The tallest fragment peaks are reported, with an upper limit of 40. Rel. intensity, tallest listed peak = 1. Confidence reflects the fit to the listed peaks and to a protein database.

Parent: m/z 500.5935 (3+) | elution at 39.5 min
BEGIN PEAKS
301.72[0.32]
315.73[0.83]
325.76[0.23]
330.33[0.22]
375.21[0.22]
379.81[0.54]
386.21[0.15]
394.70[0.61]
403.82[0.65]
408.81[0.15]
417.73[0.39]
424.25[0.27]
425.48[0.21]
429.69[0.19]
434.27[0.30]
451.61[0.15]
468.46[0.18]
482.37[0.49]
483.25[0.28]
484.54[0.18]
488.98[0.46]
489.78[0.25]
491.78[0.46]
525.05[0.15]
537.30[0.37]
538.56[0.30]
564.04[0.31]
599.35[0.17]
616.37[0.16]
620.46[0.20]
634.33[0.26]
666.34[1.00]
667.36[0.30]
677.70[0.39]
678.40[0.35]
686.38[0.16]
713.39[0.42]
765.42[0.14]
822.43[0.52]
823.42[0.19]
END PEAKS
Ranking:
* RKDFMGVELYNK	almost certain
Monoisotopic mass: 1498.7602 Da; Bonds covered: 7 of 11; Residues whose order the peaks leave open: R1-M5
Fragment assignments:
mz,ion
666.34,y5
822.43,y7
482.37,b8²⁺
677.70,b11²⁺
417.73,b7²⁺
537.30,y4
678.40,b5
667.36,y5 M+1
424.25,y3
620.46,b10²⁺
823.42,y7 M+1
599.35,y10-H2O²⁺
408.81,b7-H2O²⁺
765.42,y6

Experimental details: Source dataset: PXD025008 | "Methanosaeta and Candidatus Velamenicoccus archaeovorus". Peptides were produced with trypsin as the protease. The measurements used LTQ Orbitrap Velos as the mass spectrometer and CID for fragmentation. Fragment masses are of low resolution, good to about 0.5 m/z.